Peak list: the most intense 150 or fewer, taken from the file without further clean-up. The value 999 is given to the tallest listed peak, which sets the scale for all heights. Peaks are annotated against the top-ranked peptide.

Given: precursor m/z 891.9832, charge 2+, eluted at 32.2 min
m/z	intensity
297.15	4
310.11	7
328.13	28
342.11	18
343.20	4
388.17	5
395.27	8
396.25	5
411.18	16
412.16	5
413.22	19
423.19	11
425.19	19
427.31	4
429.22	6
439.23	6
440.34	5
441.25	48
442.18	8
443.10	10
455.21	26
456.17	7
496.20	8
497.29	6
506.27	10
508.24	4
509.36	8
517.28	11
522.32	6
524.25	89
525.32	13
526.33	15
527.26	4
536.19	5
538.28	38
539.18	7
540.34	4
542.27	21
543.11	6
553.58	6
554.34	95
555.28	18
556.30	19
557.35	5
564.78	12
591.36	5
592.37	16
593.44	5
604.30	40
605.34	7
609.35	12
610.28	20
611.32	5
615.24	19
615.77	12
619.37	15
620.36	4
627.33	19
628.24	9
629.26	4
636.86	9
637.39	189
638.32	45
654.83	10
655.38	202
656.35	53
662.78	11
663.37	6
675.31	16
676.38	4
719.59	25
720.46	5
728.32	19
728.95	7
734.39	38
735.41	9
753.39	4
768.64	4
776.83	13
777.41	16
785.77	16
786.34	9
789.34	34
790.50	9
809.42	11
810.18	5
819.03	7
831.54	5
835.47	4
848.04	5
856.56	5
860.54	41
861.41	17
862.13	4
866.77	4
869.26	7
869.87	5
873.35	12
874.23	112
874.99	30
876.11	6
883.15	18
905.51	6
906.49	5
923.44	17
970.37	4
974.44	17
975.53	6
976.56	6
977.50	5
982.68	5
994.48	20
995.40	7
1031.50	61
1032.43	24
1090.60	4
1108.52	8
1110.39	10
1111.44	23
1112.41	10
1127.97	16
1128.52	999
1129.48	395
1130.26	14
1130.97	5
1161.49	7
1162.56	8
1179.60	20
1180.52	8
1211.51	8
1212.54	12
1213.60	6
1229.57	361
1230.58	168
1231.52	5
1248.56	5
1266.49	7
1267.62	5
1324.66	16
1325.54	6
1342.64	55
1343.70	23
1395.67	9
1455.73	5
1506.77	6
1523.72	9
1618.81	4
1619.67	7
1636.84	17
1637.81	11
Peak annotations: 604.30 = y5+ | 789.34 = y7+ | 860.54 = y8+ | 1031.50 = y10+ | 1128.52 = y11+ | 1229.57 = y12+ | 1342.64 = y13+ | 328.13 = b3+ | 441.25 = b4+ | 554.34 = b5+ | 655.38 = b6+ | 994.48 = b10+ | 1179.60 = b12+ | 1111.44 = y11-NH3+ | 719.59 = y14-H2O++ | 637.39 = b6-H2O+ | 734.39 = b7-H2O+ | 442.18 = b4+ iso1 | 555.28 = b5+ iso1 | 605.34 = y5+ iso1 | 656.35 = b6+ iso1 | 735.41 = b7-H2O+ iso1 | 790.50 = y7+ iso1 | 861.41 = y8+ iso1 | 995.40 = b10+ iso1 | 1032.43 = y10+ iso1 | 1112.41 = y11-NH3+ iso1 | 1129.48 = y11+ iso1 | 1180.52 = b12+ iso1 | 1230.58 = y12+ iso1 | 1343.70 = y13+ iso1
Match: IVDLLTPGNANASEQLK (prob. 99%)
Modified residues: none
Molecular formula: C77H131N21O27
Theoretical neutral mass: 1781.9523 Da
Error: -0.3 ppm
Intensity explained: 69%
Backbone bonds with an ion: 8 of 16
Precursor neutral mass: 1781.952 Da

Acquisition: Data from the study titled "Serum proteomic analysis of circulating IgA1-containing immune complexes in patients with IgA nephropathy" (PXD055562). Recorded for this sample: organism: Homo sapiens; material: blood serum; extract: polymeric IgA1 fraction. The proteins had been digested by trypsin. Spectra were acquired on LTQ Orbitrap Velos. Fragments were measured at unit resolution, so match them within 0.5 m/z.